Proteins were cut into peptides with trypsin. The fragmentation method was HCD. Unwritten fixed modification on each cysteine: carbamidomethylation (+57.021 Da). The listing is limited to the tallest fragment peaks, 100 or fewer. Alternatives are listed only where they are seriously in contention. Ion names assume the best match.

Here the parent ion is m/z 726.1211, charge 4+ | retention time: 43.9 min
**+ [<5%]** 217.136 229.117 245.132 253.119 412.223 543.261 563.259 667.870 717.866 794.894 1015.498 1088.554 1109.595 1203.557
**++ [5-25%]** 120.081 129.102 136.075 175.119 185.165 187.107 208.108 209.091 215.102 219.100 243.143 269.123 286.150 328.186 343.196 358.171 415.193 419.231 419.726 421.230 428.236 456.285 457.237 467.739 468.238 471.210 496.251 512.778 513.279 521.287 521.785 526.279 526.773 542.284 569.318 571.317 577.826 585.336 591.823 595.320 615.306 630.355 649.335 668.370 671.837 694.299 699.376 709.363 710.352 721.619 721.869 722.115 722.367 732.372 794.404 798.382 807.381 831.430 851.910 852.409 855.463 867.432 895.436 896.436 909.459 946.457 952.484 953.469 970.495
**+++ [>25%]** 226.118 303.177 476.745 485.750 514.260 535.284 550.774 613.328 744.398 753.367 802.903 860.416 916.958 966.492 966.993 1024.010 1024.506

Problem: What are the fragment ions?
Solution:
| m/z | ion |
|---|---|
| 860.416 | y13(2+) |
| 916.958 | y14(2+) |
| 802.903 | y12(2+) |
| 303.177 | y2 |
| 613.328 | b5 |
| 550.774 | y8(2+) |
| 485.750 | b8(2+) |
| 1024.506 | y16(2+) M+1 |
| 966.993 | y15(2+) M+1 |
| 753.367 | y11(2+) |
| 966.492 | y15(2+) |
| 1024.010 | y16(2+) |
| 476.745 | b8-H2O(2+) |
| 514.260 | b4 |
| 535.284 | b9(2+) |
| 855.463 | b7 |
| 722.367 | precursor-NH3(4+) M+2 |
| 585.336 | a5 |
| 175.119 | y1 |
| 136.075 | Imm-Y |
| 721.869 | precursor-NH3(4+) |
| 286.150 | b2 |
| 722.115 | precursor-NH3(4+) M+1 |
| 187.107 | internal-DV-CO |
| 970.495 | b8 |
| 671.837 | y10(2+) |
| 595.320 | b5-H2O |
| 415.193 | b3 |
| 709.363 | b6-H2O |
| 807.381 | y6 |
| 269.123 | b2-NH3 |
| 526.773 | b9-NH3(2+) |
| 215.102 | internal-DV |
| 328.186 | internal-EVV |
| 457.237 | internal-VNKD |
| 428.236 | b7(2+) |
| 526.279 | b9-H2O(2+) |
| 496.251 | b4-H2O |
| 358.171 | internal-NKD |
| 591.823 | b10(2+) |
| 721.619 | precursor-H2O(4+) |
| 649.335 | b11(2+) |
| 419.231 | b7-H2O(2+) |
| 243.143 | internal-NK |
| 952.484 | b8-H2O |
| 343.196 | internal-KDV |
| 946.457 | y7-NH3 |
| 419.726 | b7-NH3(2+) |
| 694.299 | y5 |
| 953.469 | b8-NH3 |
| 851.910 | y13-NH3(2+) |
| 1015.498 | y16-NH3(2+) |
| 245.132 | internal-LM |
| 563.259 | y4 |
| 217.136 | internal-LM-CO |
| 229.117 | internal-EV |

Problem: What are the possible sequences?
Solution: EREVVNKDVLDVYIEHRLMMEQR
Reliability: high
Close rivals: n/a

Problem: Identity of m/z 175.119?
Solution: The peak at m/z 175.119 comes from y1, that is, the last residue (R), charge 1+.

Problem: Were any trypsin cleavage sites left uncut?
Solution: 3, after R2, K7 and R17.

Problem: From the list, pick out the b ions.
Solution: b2, b3, b4, b5, b7, b8, b9, b10 and b11.